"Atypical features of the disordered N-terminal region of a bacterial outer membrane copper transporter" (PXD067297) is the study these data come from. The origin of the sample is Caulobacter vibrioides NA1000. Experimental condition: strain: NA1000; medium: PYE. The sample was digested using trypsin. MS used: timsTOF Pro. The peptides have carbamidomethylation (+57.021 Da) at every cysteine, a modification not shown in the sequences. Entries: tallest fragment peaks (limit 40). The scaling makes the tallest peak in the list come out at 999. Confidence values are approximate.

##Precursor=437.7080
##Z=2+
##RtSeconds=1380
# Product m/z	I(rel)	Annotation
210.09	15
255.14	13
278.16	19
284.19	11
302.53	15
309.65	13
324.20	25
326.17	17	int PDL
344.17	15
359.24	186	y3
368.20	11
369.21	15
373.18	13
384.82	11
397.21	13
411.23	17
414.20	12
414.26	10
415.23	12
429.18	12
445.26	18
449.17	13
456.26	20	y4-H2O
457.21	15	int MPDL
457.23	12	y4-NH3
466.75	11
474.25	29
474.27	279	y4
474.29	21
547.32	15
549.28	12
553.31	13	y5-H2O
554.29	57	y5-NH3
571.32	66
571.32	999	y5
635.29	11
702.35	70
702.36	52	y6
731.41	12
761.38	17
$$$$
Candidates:
1. GDMPDLAR 0.99
Mods: none
Explained intensity: 75%
Cleavages seen: 4 of 7
From protein: Beta/gamma crystallin family protein (CCNA_01075, A0A0H3C5H4)
Protein positions: 77-84
Precursor neutral mass: 873.401 Da
Residues the ladder does not order: G1-D2, L6-R8